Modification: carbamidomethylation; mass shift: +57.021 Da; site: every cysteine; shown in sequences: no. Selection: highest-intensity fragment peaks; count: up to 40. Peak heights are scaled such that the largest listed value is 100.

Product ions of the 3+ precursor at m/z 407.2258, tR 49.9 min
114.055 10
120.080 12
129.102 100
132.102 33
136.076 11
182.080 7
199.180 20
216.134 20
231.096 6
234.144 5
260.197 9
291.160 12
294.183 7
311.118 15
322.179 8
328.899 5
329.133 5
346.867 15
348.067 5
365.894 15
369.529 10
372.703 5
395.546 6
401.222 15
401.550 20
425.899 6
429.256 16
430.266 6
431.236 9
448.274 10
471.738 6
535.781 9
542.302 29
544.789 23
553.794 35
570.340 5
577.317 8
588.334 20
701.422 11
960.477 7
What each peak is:
114.055,b1+
132.102,y1+
260.197,y2+
322.179,b6++
401.222,precursor-H2O+++
401.550,precursor-NH3+++
429.256,internal SRGK
430.266,y4-H2O+
448.274,y4+
471.738,b9-H2O++
535.781,b10-H2O++
542.302,b5+
544.789,b10++
577.317,y5+
960.477,b9+
Peptide: [Acetyl]-ASRGKTETSKL (prob. 0.99)
PTMs: acetylation on the N-terminus
Chemical formula: C50H90N16O19
Calculated monoisotopic mass: 1218.6568 Da
Error: -1.0 ppm
Intensity explained: 36%
Protein's organism: Homo sapiens
Neutral mass: 1218.656 Da

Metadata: The sample is from Homo sapiens. The peptide ions were fragmented by HCD.